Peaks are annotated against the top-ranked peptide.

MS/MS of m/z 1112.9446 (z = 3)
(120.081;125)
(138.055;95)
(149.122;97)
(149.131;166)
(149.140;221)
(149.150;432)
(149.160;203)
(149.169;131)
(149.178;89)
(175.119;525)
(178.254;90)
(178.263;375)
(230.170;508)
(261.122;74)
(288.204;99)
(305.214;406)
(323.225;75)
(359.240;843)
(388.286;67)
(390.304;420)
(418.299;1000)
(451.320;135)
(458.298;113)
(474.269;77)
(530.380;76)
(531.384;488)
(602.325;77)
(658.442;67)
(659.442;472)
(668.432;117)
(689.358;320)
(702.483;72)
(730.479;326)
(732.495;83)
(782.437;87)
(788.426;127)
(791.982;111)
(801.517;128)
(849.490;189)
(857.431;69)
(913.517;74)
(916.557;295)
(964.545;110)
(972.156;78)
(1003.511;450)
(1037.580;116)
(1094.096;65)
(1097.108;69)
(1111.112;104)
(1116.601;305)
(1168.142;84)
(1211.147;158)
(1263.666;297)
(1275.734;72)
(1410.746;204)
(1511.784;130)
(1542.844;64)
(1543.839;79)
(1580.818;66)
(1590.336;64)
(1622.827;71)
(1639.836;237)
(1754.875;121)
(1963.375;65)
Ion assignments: 418.299 (b1+), 359.240 (y3+), 175.119 (y1+), 531.384 (b2+), 659.442 (b3+), 1003.511 (y9+), 390.304 (a1+), 305.214 (intact tag), 730.479 (b4+), 689.358 (y6+), 1116.601 (y10+), 1263.666 (y11+), 1639.836 (y14+), 1410.746 (y12+), 849.490 (b10++), 1511.784 (y13+), 801.517 (b5+), 788.426 (y7+), 120.081 (Imm-F), 1754.875 (y15+), 1037.580 (b13++), 791.982 (b9++), 1111.112 (b14++), 288.204 (y2+), 782.437 (internal DSFK[TMTpro]), 474.269 (y4+), 602.325 (y5+), 913.517 (b11++), 702.483 (a4+), 1622.827 (y14-NH3+), 1094.096 (y16++)
Possible sequences:
* [TMTpro]-LLQAADSFK[TMTpro]DQTFFLSQVSQDALR, probability 99%
PTMs: a TMTpro tag on the N-terminus and a TMTpro tag on K9 | Elemental formula: C138[13C]14H240N34[15N]4O45 | Monoisotopic mass: 3335.8011 Da | Precursor error: +3.3 ppm | Protein: Mitochondrial tRNA-specific 2-thiouridylase 1 (Trmu, Q9DAT5) | Measured neutral mass: 3335.812 Da | Order not fixed by the main ion series: D6-F8, S16-Q17

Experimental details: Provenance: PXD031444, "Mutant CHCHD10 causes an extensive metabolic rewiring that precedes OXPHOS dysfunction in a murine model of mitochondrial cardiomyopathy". The sample analysed here came from Mus musculus. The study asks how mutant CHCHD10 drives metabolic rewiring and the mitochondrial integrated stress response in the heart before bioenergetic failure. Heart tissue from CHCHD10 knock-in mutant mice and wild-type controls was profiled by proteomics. Proteolysis: trypsin. Instrument = Orbitrap Fusion Lumos; fragmentation = HCD.